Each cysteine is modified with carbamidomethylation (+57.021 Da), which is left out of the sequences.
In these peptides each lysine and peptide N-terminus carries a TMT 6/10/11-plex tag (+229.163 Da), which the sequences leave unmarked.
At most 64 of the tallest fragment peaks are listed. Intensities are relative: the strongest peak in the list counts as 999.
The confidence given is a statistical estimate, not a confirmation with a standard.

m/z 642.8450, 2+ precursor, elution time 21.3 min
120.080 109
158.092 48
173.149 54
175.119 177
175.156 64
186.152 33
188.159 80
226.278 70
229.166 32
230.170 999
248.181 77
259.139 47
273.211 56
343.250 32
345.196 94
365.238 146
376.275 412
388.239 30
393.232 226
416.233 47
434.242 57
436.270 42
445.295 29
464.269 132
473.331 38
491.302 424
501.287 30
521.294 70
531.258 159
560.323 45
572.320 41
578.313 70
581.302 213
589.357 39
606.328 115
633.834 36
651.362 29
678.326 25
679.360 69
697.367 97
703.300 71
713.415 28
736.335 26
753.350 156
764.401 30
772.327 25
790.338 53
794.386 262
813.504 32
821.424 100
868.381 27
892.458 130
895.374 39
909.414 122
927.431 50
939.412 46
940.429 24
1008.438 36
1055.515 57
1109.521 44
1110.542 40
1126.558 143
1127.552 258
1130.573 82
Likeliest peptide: YAGGTN[+0.9840]DK
P(correct): 0.99
Formula: C50[13C]8H91N11[15N]2O19 | Calculated mass: 1283.6763 Da | Mass error: -0.7 ppm | Share of listed intensity explained: 53% | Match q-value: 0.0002 | Protein match: Heme-binding protein 1 (HEBP1, Q9NRV9) | Taxon: Homo sapiens | Measured neutral mass: 1283.675 Da
Matched peaks:
mz,ion
230.170,tag ion
491.302,y2
376.275,y1
794.386,b6
393.232,b1
365.238,a1
464.269,b2
892.458,y7
909.414,b7
606.328,y3
821.424,y6
578.313,b4
521.294,b3
679.360,b5
436.270,a2
633.834,p-H2O(2+)
764.401,y5
651.362,a5

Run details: Sample: Homo sapiens. Peptides were generated by digestion with trypsin. Measured on Orbitrap Fusion (HCD).